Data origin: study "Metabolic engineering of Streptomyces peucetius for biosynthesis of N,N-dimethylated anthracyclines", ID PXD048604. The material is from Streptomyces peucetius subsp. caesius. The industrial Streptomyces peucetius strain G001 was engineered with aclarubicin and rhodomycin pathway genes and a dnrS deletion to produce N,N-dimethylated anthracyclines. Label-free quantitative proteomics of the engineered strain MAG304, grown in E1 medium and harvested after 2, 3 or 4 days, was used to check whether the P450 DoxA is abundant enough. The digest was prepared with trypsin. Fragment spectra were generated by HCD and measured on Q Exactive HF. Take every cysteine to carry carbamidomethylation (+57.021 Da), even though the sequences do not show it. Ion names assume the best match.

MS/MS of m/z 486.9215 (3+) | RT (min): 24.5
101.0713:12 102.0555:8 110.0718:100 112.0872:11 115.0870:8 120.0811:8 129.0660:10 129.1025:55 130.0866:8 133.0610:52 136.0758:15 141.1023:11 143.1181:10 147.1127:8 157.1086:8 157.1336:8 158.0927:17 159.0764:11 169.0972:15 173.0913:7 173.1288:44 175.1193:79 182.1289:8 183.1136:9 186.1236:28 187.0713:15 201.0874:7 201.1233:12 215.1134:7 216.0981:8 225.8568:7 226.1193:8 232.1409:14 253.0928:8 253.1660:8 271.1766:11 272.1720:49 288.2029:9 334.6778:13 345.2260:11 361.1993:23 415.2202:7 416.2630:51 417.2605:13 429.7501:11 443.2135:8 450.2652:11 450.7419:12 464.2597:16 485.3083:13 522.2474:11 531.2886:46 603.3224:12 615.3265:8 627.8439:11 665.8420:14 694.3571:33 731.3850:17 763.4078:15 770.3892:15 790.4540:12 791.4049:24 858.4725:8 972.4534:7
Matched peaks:
* 175.12 = y1
* 232.14 = y2
* 345.23 = y3
* 416.26 = y4
* 531.29 = y5
* 334.68 = y6^2
* 615.33 = y10^2
* 665.84 = y11^2
* 694.36 = y12^2
* 129.07 = b2
* 791.40 = b7
* 522.25 = b9^2
* 157.11 = y1-18
* 158.09 = y1-17
* 215.11 = y2-17
* 101.07 = a2
* 763.41 = a7
* 159.08 = GT internal
* 187.07 = DA internal
* 253.09 = HD internal
* 102.06 = immonium E
* 110.07 = immonium H
* 112.09 = immonium R-17
* 136.08 = immonium Y
Best candidate: AGTIRYEHDALGR (firm, 99%)
Modifications: none
Error: +3.5 ppm
Intensity explained: 48%
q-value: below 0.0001
Protein's organism: Streptomyces peucetius
Order not fixed by the main ion series: I4-E7